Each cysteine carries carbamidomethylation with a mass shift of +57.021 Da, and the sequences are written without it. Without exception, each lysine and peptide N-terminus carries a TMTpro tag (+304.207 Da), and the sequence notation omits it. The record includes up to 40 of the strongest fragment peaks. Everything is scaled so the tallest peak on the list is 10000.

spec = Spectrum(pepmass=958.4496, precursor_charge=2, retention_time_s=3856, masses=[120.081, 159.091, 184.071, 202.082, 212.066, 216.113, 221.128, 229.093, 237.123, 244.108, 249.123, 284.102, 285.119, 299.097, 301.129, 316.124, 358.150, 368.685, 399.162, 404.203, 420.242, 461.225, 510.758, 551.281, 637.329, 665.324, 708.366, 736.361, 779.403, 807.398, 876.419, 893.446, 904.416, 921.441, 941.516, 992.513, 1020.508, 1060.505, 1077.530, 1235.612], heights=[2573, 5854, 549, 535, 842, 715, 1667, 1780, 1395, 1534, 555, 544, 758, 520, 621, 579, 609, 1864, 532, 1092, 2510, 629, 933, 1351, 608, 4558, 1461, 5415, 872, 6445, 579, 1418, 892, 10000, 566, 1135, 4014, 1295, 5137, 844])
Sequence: DMNAANVGWNNSTFA - high
Chemical formula: C76[13C]7H123N21[15N]2O27S
Theoretical neutral mass: 1914.8855 Da
Explained intensity: 87%
Cleavages seen: 9 of 14
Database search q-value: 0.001
Peak annotations: imm. F at 120.081; imm. W at 159.091; internal NS-H2O at 184.071; internal NS at 202.082; internal GW-CO at 216.113; internal TF-CO at 221.128; internal NN at 229.093; y(2) at 237.123; internal GW at 244.108; internal TF at 249.123; internal WN at 301.129; internal NNS at 316.124; internal GWN at 358.150; b(1) at 420.242; b(2) at 551.281; a(3) at 637.329; b(3) at 665.324; a(4) at 708.366; b(4) at 736.361; a(5) at 779.403; b(5) at 807.398; a(6) at 893.446; b(6)-NH3 at 904.416; b(6) at 921.441; a(7) at 992.513; b(7) at 1020.508; b(8)-NH3 at 1060.505; b(8) at 1077.530

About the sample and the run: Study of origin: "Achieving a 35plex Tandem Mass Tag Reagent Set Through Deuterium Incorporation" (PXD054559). The biological material was derived from Homo sapiens. Sample details: material: cells. The digesting enzyme was trypsin. Precursors were fragmented using HCD.